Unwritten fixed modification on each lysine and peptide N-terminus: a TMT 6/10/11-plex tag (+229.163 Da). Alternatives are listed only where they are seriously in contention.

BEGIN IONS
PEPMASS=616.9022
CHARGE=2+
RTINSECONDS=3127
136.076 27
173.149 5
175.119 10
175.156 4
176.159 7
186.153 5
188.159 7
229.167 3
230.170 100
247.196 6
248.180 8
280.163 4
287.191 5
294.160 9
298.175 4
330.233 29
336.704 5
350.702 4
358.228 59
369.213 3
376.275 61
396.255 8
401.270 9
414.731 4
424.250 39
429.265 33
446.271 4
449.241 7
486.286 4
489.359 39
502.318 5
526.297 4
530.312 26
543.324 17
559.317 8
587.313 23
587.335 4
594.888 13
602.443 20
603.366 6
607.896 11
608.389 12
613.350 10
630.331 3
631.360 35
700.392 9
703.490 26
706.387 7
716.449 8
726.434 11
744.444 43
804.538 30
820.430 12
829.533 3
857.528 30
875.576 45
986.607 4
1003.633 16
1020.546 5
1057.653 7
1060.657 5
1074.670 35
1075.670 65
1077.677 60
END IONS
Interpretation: QATTLLK
P(correct): 99%
Chemical formula: C50[13C]8H103N11[15N]2O15
Precursor mass error: -0.6 ppm
Explained intensity: 58%
Bonds covered: 6 of 6
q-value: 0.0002
Protein's organism: Drosophila melanogaster
Stretches of unproven order: none
Peak annotations: 230.17 tag ion, 330.23 a1, 358.23 b1, 376.28 y1, 401.27 a2, 429.27 b2, 489.36 y2, 502.32 a3, 530.31 b3, 602.44 y3, 603.37 a4, 607.90 parent-H2O^2, 608.39 parent-NH3^2, 613.35 b4-H2O, 631.36 b4, 703.49 y4, 716.45 a5, 726.43 b5-H2O, 744.44 b5, 804.54 y5, 829.53 a6, 857.53 b6, 875.58 y6

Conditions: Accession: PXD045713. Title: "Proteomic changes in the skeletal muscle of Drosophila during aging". Origin (species): Drosophila melanogaster. Recorded for this sample: run type: fraction series; strain: w1118; material: thorax (skeletal muscle), male; mixed conditions: age 1 week and 8 weeks; fraction: 1. The protease used was trypsin. The fragmentation method was HCD, and the measurements were made on Orbitrap Fusion.